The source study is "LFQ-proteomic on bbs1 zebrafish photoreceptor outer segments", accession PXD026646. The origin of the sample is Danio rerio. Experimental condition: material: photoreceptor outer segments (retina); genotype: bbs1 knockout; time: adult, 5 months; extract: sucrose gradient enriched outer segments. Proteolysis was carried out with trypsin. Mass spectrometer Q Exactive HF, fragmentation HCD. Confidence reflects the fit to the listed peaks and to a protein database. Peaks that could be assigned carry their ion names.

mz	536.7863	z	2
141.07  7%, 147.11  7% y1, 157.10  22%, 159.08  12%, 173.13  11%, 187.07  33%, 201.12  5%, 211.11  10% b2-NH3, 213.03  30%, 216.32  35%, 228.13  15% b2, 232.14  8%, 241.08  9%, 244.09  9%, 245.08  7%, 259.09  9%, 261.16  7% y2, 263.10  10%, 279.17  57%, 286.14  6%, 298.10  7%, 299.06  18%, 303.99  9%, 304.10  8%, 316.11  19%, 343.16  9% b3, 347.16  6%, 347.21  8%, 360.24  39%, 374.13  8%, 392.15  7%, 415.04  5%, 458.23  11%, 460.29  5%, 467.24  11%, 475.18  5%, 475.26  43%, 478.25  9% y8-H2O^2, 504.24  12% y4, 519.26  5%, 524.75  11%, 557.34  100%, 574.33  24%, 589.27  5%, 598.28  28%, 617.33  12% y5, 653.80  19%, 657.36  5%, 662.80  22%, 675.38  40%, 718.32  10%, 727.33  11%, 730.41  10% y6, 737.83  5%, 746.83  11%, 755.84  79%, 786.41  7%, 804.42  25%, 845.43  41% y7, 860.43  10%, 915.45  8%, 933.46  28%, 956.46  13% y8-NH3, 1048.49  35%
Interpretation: VQDLLNENK
Probability: 0.90
Calculated mass: 1071.5560 Da | Explained intensity: 13% | Cleavages seen: 6 of 8 | From protein: Kinectin 1 (ktn1, E7F049) | Location: 631-639 | Measured neutral mass: 1071.558 Da
Probably co-isolated: VGEEFDEETVDGRK (3+, m/z 537.25): 157.10 -> b2, 286.14 -> b3, 360.24 -> y3, 475.26 -> y4, 574.33 -> y5, 675.38 -> y6, 804.42 -> y7, 933.46 -> y8, 1048.49 -> y9